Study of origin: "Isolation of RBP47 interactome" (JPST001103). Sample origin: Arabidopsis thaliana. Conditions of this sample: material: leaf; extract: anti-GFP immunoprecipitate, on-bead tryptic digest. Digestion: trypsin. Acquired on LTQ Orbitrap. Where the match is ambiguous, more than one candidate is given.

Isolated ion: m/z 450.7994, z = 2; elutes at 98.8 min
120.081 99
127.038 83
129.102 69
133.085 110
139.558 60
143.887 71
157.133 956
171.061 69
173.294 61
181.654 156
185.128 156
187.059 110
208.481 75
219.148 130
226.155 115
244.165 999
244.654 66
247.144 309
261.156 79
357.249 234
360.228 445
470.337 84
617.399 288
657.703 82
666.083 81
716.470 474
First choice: AIVFLLPK
P(correct): 99%
Modified residues: none; Chemical formula: C46H77N9O9; Precursor error: -0.2 ppm; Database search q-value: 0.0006; Stretches of unproven order: A1-I2, P7-K8
Peak labels:
  244.165 y(2)
  157.133 a(2)
  716.470 y(6)
  360.228 internal-IVF
  247.144 internal-VF
  617.399 y(5)
  357.249 y(3)
  185.128 b(2)
  219.148 internal-VF-CO
  226.155 y(2)-H2O
  120.081 imm(F)
  470.337 y(4)
  129.102 y(1)-H2O